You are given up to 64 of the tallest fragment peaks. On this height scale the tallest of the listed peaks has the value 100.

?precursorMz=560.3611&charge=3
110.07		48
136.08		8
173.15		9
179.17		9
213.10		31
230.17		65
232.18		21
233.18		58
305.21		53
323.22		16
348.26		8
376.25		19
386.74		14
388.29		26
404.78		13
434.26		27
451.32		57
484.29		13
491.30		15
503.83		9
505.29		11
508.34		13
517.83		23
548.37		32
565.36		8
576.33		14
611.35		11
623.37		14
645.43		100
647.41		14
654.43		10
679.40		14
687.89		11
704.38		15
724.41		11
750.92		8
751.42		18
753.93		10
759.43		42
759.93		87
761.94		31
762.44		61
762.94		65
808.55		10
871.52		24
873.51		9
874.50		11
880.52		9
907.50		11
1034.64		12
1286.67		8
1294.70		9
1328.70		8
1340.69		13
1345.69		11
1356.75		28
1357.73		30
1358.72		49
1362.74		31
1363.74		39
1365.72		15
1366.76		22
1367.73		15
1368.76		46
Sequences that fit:
1) (tmtpro)-AK(tmtpro)EPPPK(tmtpro) 60%
2) none of these 40%
Precursor neutral mass: 1678.061 Da
Peaks accounted for:
  451.32 y(1)
  548.37 y(2)
  645.43 y(3)
  871.52 y(5)
  376.25 b(1)
  808.55 b(2)
  404.78 b(2)^2
  517.83 b(4)^2
  348.26 a(1)
  305.21 tag ion

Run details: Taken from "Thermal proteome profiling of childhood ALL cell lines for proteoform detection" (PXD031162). Species: Homo sapiens. Recorded for this sample: material: cells; health: childhood B cell precursor acute lymphoblastic leukemia; extract: soluble protein after heat treatment; fraction: 55. Proteolytic enzyme: trypsin. These are HCD spectra acquired on Q Exactive HF.